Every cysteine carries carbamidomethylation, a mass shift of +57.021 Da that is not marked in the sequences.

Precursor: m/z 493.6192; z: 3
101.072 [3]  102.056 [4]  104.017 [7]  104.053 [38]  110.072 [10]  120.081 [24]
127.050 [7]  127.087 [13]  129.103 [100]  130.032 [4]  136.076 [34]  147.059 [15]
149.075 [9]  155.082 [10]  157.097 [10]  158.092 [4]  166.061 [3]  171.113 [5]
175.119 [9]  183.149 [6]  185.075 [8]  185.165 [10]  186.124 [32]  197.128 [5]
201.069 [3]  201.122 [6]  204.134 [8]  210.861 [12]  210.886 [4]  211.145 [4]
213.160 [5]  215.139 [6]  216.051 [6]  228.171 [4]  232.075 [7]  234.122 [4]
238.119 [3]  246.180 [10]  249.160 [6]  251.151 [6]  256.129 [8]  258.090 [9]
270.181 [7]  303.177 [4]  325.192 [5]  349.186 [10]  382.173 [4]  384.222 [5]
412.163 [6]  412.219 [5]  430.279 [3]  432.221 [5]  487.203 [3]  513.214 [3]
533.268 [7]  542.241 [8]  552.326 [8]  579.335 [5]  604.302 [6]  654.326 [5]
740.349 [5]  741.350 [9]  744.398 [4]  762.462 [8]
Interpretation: QRPLGPILATEAGR - probable
PTMs: none | Molecular formula: C64H111N21O19 | Precursor error: -0.5 ppm | Measured neutral mass: 1477.836 Da | Cleavage: one end was not made by the enzyme | Residues whose order the peaks leave open: Q1-G5, A12-G13
Ion assignments:
101.072 [3][a1]  102.056 [4][Imm-E]  104.017 [7][unknown]  104.053 [38][unknown]  110.072 [10][unknown]  120.081 [24][unknown]
127.050 [7][unknown]  127.087 [13][unknown]  129.103 [100][unknown]  130.032 [4][unknown]  136.076 [34][unknown]  147.059 [15][unknown]
149.075 [9][unknown]  155.082 [10][unknown]  157.097 [10][unknown]  158.092 [4][y1-NH3]  166.061 [3][unknown]  171.113 [5][unknown]
175.119 [9][y1]  183.149 [6][unknown]  185.075 [8][unknown]  185.165 [10][unknown]  186.124 [32][unknown]  197.128 [5][unknown]
201.069 [3][unknown]  201.122 [6][unknown]  204.134 [8][unknown]  210.861 [12][unknown]  210.886 [4][unknown]  211.145 [4][unknown]
213.160 [5][unknown]  215.139 [6][unknown]  216.051 [6][unknown]  228.171 [4][unknown]  232.075 [7][unknown]  234.122 [4][unknown]
238.119 [3][unknown]  246.180 [10][unknown]  249.160 [6][unknown]  251.151 [6][unknown]  256.129 [8][unknown]  258.090 [9][unknown]
270.181 [7][unknown]  303.177 [4][y3]  325.192 [5][b6^2]  349.186 [10][unknown]  382.173 [4][unknown]  384.222 [5][unknown]
412.163 [6][unknown]  412.219 [5][unknown]  430.279 [3][unknown]  432.221 [5][y4]  487.203 [3][unknown]  513.214 [3][unknown]
533.268 [7][y5]  542.241 [8][unknown]  552.326 [8][b5]  579.335 [5][unknown]  604.302 [6][y6]  654.326 [5][unknown]
740.349 [5][unknown]  741.350 [9][unknown]  744.398 [4][unknown]  762.462 [8][b7]

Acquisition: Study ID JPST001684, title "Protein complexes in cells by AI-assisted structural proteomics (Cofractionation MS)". The sample comes from Bacillus subtilis subsp. subtilis str. 168. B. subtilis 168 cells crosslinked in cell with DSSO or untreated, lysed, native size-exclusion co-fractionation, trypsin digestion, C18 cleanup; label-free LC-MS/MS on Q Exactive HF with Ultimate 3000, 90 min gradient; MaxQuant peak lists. Conditions of this sample: strain: 168. Digestion: trypsin.